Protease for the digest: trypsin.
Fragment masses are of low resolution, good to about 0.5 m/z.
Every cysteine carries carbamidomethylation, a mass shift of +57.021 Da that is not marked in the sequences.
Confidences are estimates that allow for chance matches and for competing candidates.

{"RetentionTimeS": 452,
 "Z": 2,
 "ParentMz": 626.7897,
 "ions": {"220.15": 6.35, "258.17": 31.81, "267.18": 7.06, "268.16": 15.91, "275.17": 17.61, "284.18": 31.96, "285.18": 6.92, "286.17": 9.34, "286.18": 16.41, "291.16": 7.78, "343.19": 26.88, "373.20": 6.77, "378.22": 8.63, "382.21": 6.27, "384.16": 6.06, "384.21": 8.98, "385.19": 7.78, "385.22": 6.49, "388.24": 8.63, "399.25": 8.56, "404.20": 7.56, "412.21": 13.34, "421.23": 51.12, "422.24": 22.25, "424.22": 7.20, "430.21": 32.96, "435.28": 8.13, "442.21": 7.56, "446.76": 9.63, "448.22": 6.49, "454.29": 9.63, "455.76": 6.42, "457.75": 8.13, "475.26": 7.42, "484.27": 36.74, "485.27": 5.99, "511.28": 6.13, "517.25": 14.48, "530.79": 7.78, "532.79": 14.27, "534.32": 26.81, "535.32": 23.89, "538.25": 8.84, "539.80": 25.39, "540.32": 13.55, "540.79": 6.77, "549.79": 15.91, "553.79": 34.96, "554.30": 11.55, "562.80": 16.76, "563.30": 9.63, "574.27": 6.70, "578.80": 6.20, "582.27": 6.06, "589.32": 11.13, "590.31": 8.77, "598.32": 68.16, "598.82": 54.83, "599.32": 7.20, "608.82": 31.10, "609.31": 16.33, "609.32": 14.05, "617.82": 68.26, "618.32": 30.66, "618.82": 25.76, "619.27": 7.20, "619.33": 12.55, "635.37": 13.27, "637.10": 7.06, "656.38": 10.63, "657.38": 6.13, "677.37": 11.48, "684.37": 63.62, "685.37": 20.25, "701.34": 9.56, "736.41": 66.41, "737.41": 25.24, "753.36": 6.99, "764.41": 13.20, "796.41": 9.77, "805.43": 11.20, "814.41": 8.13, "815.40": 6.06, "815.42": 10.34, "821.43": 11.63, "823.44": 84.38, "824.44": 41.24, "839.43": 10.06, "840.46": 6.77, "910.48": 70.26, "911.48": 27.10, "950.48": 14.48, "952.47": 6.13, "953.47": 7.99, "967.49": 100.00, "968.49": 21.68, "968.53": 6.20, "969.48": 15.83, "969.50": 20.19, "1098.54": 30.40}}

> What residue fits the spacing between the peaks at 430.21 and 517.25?
They sit 87.04 apart, and that matches serine (S) (residue mass 87.03).

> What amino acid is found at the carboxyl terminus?
Glutamine, written Q.

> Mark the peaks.
258.17 is a3; 267.18 is y2-17; 268.16 is b3-18; 284.18 is y2; 286.18 is b3; 343.19 is b4; 404.20 is y3-17; 412.21 is b5-18; 421.23 is y3; 430.21 is b5; 455.76 is y8^2+; 484.27 is y9^2+; 517.25 is b6; 534.32 is y4; 549.79 is y10^2+; 553.79 is b11^2+; 598.32 is y11^2+; 617.82 is precursor-18^2+; 635.37 is y5; 701.34 is b8-18; 736.41 is y6; 737.41 is y6 isotope; 805.43 is y7-18; 814.41 is b9-18; 823.44 is y7; 824.44 is y7 isotope; 910.48 is y8; 911.48 is y8 isotope; 950.48 is y9-17; 952.47 is b10-17; 967.49 is y9; 968.49 is y9 isotope; 1098.54 is y10

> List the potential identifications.
GPMGSSTTLHHQ
Chance of being right: 99%
Lower-ranked matches: nothing close

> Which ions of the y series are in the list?
y2, y3, y4, y5, y6, y7, y8, y9, y10 and y11.

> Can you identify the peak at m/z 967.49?
m/z: 967.49 | Ion: y9 | Description: the last 9 residues (GSSTTLHHQ), charge 1+

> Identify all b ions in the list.
b3, b4, b5, b6 and b11.

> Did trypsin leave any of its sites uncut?
The peptide contains none.